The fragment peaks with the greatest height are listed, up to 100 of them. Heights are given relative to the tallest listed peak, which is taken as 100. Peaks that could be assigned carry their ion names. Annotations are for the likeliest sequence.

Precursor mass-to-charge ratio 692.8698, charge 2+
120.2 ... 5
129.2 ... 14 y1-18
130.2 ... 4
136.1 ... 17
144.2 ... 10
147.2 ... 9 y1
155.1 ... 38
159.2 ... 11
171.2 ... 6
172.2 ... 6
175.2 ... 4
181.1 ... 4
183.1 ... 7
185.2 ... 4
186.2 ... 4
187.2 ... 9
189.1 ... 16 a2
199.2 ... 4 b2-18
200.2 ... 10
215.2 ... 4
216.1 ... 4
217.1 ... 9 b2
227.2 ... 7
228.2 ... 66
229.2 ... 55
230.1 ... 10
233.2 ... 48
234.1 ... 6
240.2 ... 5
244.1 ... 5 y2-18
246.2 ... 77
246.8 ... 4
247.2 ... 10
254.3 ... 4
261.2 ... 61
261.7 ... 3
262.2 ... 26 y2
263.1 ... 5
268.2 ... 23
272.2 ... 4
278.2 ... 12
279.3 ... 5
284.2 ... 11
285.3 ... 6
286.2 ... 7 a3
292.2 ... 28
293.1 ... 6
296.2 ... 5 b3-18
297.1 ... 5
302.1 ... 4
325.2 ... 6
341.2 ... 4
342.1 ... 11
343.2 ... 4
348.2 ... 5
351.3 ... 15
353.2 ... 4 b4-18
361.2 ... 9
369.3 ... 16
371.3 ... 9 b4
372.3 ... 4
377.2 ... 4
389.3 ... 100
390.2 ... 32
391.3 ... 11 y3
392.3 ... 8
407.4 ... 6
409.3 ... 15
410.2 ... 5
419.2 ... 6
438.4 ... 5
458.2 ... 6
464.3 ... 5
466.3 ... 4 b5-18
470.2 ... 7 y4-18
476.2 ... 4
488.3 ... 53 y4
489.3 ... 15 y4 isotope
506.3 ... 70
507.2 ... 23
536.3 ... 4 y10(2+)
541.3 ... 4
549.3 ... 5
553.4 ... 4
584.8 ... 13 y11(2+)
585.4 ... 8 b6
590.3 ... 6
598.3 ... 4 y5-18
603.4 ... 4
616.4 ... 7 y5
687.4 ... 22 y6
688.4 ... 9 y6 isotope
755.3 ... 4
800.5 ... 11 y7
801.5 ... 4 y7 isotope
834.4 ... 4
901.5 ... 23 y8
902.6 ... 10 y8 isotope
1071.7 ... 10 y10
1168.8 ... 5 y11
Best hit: DTPGLTIAKPEDK
Confidence in the match: 99%
Formula: C60H101N15O22 | Calculated monoisotopic mass: 1383.7246 Da | Error: +0.4 ppm | Protein match: Short/branched chain specific acyl-CoA dehydrogenase, mitochondrial (409712, A0A7M7R3X8) | Species: Apis mellifera | Precursor neutral mass: 1383.725 Da | Stretches of unproven order: D1-T2

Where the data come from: The biological material was derived from Apis mellifera. The sample: material: hemocytes; extract: cell-surface tryptic shaving peptides. Proteins were cut into peptides with trypsin. Data were collected with HCD fragmentation on Orbitrap Exploris 240. Fragment masses are of low resolution, good to about 0.5 m/z.